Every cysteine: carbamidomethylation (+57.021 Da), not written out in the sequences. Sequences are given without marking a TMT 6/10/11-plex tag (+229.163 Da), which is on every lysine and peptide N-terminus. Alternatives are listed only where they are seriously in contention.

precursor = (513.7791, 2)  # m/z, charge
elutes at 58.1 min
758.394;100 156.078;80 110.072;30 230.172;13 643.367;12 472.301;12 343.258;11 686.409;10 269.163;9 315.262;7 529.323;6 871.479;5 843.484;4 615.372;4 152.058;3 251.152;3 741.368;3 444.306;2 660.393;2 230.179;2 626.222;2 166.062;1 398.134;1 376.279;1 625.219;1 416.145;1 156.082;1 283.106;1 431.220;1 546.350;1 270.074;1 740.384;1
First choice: IEGNDIH - 99%
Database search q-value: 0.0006
Protein: Formate dehydrogenase (Dhaf_1509, B8FP36)
Neutral mass: 1025.544 Da
Order taken from the database: none
What each peak is:
758.394;100[b5] 156.078;80[y1] 110.072;30[imm. H] 230.172;13[tag ion] 643.367;12[b4] 472.301;12[b2] 343.258;11[b1] 686.409;10[n/a] 269.163;9[y2] 315.262;7[a1] 529.323;6[b3] 871.479;5[b6] 843.484;4[a6] 615.372;4[a4] 152.058;3[n/a] 251.152;3[y2-H2O] 741.368;3[b5-NH3] 444.306;2[a2] 660.393;2[n/a] 230.179;2[n/a] 626.222;2[n/a] 166.062;1[n/a] 398.134;1[n/a] 376.279;1[n/a] 625.219;1[n/a] 416.145;1[internal-EGND] 156.082;1[n/a] 283.106;1[n/a] 431.220;1[n/a] 546.350;1[n/a] 270.074;1[n/a] 740.384;1[b5-H2O]

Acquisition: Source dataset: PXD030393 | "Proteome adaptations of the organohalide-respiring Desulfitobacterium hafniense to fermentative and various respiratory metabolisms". The analysed material came from Desulfitobacterium hafniense DCB-2. Recorded for this sample: strain: DCB-2; material: cells; extract: OFF-Gel peptide fraction; fraction: 01. Proteins were subjected to digestion with trypsin. Instrument and fragmentation method: Orbitrap Fusion Lumos, HCD.